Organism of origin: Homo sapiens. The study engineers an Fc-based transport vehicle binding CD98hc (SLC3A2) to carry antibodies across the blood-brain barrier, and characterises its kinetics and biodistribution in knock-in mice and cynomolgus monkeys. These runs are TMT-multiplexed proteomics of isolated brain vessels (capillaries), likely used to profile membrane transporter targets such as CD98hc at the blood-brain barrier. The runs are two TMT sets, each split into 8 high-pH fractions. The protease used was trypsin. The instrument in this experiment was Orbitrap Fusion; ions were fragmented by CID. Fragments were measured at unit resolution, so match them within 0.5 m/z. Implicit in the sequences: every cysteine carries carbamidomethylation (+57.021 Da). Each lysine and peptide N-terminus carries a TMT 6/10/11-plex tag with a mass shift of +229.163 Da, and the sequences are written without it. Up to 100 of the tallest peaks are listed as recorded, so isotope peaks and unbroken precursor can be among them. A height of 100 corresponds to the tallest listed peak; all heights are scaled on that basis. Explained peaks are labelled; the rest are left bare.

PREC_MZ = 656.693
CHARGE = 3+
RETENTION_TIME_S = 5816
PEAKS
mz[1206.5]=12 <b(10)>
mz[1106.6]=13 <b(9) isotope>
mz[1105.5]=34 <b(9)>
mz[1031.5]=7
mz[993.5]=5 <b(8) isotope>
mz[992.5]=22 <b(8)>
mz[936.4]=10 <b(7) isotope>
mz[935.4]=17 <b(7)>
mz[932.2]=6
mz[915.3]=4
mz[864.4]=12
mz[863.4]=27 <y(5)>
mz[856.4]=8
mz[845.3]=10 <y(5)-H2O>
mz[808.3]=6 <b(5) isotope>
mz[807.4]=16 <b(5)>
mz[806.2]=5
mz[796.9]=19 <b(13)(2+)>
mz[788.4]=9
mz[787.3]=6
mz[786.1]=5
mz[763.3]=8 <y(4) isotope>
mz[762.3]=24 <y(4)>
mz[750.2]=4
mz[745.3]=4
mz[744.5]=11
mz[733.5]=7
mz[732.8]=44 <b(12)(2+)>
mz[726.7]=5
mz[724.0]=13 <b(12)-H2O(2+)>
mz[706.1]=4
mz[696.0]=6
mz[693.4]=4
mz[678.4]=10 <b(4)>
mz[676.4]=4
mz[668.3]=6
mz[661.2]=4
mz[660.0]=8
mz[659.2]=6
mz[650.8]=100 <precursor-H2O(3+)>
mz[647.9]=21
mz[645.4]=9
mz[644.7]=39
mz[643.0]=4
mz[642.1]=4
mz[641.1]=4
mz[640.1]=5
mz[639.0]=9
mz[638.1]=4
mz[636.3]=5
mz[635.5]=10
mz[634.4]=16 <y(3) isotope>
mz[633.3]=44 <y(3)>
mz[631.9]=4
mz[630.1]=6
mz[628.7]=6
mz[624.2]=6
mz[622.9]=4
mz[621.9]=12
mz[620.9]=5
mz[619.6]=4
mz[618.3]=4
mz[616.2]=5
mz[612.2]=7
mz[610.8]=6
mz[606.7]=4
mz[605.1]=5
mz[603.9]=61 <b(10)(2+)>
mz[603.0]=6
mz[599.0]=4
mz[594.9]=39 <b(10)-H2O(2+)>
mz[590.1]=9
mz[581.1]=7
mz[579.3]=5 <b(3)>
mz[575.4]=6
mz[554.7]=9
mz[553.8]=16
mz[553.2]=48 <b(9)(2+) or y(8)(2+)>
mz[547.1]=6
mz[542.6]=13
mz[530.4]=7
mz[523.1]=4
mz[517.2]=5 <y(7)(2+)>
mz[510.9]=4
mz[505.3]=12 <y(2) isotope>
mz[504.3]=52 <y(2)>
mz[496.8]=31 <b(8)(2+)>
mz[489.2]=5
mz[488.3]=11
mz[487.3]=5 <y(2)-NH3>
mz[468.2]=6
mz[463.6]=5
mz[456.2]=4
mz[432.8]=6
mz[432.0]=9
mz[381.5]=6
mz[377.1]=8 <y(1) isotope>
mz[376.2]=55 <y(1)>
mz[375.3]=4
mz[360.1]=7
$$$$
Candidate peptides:
1. TFTVEGAGLTEEQK | very high, 99%
Chemical formula: C81[13C]8H144N18[15N]2O29; Intensity explained: 62%; Backbone bonds with an ion: 10 of 13; Organism: Homo sapiens; Observed mass: 1967.057 Da; Termini: one end was not made by the enzyme; Residues the ladder does not order: T1-T3, G6-A7